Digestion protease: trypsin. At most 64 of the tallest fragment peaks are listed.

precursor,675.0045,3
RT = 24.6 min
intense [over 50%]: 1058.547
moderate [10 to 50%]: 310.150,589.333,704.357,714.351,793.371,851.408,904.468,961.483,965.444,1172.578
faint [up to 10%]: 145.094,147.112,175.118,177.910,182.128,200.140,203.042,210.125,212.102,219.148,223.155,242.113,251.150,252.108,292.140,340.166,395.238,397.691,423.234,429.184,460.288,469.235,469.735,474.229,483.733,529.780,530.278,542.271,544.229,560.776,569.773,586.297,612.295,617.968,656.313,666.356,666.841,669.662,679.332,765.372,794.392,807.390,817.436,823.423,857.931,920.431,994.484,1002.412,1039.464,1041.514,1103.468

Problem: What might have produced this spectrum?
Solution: TAHIYQHNPGSIDESVVR 99%

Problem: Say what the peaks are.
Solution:
y(1): 175.118
internal-NP: 212.102
internal-HI-CO: 223.155
internal-PGS: 242.113
internal-HI: 251.150
internal-HN: 252.108
b(3)-H2O: 292.140
b(3): 310.150
a(4): 395.238
b(4): 423.234
internal-YQH: 429.184
y(4): 460.288
b(8)-H2O^2+: 474.229
y(10)^2+: 529.780
internal-HIYQ: 542.271
b(5): 586.297
y(5): 589.333
y(6): 704.357
b(6): 714.351
y(7): 817.436
a(7): 823.423
b(7): 851.408
y(8): 904.468
y(9): 961.483
b(8): 965.444
y(10)-NH3: 1041.514
y(10): 1058.547
y(11): 1172.578

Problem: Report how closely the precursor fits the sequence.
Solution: The m/z calculates to 675.0046, so the error is -0.1 ppm.